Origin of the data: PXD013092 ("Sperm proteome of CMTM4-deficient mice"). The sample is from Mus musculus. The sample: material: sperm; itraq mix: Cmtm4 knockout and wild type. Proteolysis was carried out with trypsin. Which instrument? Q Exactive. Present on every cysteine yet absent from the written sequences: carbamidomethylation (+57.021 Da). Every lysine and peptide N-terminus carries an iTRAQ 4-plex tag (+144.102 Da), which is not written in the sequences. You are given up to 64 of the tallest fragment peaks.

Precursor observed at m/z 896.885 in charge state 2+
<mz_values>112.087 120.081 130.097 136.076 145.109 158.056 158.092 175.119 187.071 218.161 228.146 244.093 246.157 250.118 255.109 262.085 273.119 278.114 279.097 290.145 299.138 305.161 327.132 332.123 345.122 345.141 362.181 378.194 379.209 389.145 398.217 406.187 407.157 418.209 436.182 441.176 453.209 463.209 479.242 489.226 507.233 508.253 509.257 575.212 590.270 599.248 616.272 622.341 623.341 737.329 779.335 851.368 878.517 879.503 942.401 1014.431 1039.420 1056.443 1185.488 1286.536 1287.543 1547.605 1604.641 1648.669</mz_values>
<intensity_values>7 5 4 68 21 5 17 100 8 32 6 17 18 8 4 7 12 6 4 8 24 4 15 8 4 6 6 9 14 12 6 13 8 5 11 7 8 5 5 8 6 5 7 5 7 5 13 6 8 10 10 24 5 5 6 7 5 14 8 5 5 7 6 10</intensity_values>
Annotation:
175.119  y1
136.076  Imm-Y
218.161  a1
299.138  int YY-CO
851.368  b6
145.109  whole tag
246.157  b1
158.092  y1-NH3
244.093  int EN
327.132  int YY
1056.443  y7
616.272  y4
406.187  b2
389.145  int ENY-H2O
273.119  y2-NH3
436.182  y3-NH3
737.329  b5
779.335  y5
378.194  a2
250.118  int NY-CO
1185.488  y8
407.157  int ENY
489.226  b3-H2O
453.209  y3
290.145  y2
590.270  b4-H2O
441.176  int NYY
1014.431  b7
262.085  int CT
1547.605  y11
112.087  Imm-R-NH3
942.401  y6
278.114  int NY
507.233  b3
345.141  int TEN
1287.543  y9 isotope
1039.420  y7-NH3
599.248  y4-NH3
479.242  a3
1286.536  y9
279.097  int YD
Candidate sequences: {"TCTTENYYYYDR": "99%"}
Mods: only the fixed ones
Calculated mass: 1791.7532 Da
Share of listed intensity explained: 80%
Cleavages seen: 11 of 11
From protein: Prostate and testis expressed protein 13 (Pate13, D3YWX3)
Residues: 59-70
Residues the ladder does not order: none